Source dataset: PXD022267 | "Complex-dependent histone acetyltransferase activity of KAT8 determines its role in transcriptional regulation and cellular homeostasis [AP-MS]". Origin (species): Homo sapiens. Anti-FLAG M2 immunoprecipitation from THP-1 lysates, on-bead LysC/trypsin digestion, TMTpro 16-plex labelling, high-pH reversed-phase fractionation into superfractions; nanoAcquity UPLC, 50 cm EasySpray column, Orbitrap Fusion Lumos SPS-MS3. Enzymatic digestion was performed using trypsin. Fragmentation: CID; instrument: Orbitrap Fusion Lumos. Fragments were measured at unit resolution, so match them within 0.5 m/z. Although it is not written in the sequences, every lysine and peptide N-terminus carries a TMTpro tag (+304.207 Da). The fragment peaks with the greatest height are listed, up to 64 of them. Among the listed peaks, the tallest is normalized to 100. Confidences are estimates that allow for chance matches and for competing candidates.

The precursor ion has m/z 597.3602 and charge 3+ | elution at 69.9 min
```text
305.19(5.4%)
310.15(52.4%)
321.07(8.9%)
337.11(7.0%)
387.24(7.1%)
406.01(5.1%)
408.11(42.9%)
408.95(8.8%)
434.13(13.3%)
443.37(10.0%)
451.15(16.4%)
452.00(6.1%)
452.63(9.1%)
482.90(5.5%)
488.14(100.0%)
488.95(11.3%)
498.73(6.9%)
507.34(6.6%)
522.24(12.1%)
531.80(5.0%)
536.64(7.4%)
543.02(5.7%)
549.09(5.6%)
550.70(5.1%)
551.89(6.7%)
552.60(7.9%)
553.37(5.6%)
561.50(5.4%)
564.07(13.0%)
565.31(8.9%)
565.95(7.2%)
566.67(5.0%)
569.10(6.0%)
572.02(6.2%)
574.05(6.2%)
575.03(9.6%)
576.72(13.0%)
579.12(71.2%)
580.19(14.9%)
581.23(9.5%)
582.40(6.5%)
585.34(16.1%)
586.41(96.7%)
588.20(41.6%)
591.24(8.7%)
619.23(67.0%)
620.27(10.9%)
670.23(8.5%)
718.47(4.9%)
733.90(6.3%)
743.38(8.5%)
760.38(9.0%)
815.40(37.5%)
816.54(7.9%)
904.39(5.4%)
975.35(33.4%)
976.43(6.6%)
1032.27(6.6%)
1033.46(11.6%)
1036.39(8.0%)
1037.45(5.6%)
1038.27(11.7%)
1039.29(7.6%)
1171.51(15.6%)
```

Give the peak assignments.
310.15 -> y3(2+) | 406.01 -> b1 | 408.11 -> y5(2+) | 434.13 -> y1-NH3 | 451.15 -> y1 | 452.00 -> y1+i | 452.63 -> b6(2+) | 488.14 -> b7(2+) | 522.24 -> y2 | 536.64 -> b8(2+) | 586.41 -> b9(2+) | 591.24 -> precursor-H2O(3+) | 619.23 -> y3 | 620.27 -> y3+i | 670.23 -> b11(2+) | 718.47 -> y4 | 815.40 -> y5 | 816.54 -> y5+i | 904.39 -> b6 | 975.35 -> b7 | 976.43 -> b7+i | 1171.51 -> b9

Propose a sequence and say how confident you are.
TPVSSQAPVPAK (99%)